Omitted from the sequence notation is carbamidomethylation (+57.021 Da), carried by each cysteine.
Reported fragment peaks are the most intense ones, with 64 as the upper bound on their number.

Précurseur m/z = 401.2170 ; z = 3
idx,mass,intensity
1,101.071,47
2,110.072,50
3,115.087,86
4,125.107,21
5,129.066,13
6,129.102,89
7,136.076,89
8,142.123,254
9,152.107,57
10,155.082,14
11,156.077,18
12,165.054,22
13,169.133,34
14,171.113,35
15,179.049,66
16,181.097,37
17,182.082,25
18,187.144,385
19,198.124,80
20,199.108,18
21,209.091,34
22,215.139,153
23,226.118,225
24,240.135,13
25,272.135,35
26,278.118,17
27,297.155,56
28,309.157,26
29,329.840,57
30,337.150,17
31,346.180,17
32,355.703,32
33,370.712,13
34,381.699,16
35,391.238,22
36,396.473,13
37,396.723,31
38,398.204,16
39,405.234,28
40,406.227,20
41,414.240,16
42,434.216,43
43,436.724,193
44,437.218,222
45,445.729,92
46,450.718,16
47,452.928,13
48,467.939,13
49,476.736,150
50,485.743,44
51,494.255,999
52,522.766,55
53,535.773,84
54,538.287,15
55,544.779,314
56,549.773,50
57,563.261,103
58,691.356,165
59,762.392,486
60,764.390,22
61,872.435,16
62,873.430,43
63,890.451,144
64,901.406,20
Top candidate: ITPQAKERVC
Confidence: very high, 99%
Runners-up: n/a
Mods: only the fixed ones | Elemental formula: C50H88N16O16S | Calculated monoisotopic mass: 1200.6285 Da | Precursor mass error: +0.6 ppm | Share of listed intensity explained: 75% | Backbone bonds with an ion: 9 of 9 | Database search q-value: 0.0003 | Measured neutral mass: 1200.629 Da | Termini: one end was not made by the enzyme
Ions assigned:
y1: 179.05
y2: 278.12
y3: 434.22
y4: 563.26
y5: 691.36
y5^2: 346.18
y6: 762.39
y6^2: 381.70
y7: 890.45
y7^2: 445.73
y8^2: 494.26
y8^3: 329.84
y9^2: 544.78
b2: 215.14
y7-H2O: 872.44
y7-NH3: 873.43
y7-H2O^2: 436.72
y7-NH3^2: 437.22
y8-NH3^2: 485.74
y9-H2O^2: 535.77
a2: 187.14
internal TP-CO: 171.11
internal TP-H2O: 181.10
internal PQ-CO: 198.12
internal TP: 199.11
internal PQ: 226.12
internal PQA: 297.16
internal TPQA: 398.20
imm. Q: 101.07

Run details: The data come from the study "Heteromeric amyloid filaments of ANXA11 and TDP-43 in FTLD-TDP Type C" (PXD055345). In terms of species, the sample is from Homo sapiens. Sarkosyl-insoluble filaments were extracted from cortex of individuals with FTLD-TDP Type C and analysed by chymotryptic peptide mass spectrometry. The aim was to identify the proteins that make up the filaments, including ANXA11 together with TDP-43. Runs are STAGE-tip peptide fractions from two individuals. Recorded for this sample: material: prefrontal cortex, sarkosyl-insoluble filament extract; clinical group: FTLD-TDP type C; extract: sarkosyl-insoluble, chymotrypsin digest; fraction: 1. The enzyme used for digestion was chymotrypsin. Instrument: Q Exactive Plus (fragmentation by HCD).